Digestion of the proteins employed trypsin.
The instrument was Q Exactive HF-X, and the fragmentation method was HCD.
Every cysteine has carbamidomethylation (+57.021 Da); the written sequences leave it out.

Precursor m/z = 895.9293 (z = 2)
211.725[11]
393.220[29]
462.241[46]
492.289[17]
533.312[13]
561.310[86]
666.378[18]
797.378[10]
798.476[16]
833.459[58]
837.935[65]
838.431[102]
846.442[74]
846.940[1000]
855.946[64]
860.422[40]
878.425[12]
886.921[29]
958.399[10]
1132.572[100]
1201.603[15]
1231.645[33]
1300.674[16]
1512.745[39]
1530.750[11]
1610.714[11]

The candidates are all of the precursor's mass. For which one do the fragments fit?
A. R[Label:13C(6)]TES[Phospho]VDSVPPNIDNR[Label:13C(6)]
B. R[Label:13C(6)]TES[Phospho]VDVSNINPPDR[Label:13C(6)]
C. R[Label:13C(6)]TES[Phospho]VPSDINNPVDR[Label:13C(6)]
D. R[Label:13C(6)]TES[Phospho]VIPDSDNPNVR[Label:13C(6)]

Option C: R[Label:13C(6)]TES[Phospho]VPSDINNPVDR[Label:13C(6)].

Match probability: 98%
Fragment ions: 393.220 [b(3)], 462.241 [b(4)-H3PO4], 492.289 [y(4)], 561.310 [b(5)-H3PO4], 833.459 [y(7)], 846.940 [precursor-H3PO4++], 860.422 [b(8)-H3PO4], 886.921 [precursor-H2O++], 958.399 [b(8)], 1132.572 [y(10)], 1201.603 [b(11)-H3PO4], 1231.645 [y(11)], 1300.674 [y(12)-H3PO4], 1512.745 [b(14)-H3PO4], 1530.750 [y(14)-H3PO4], 1610.714 [b(14)]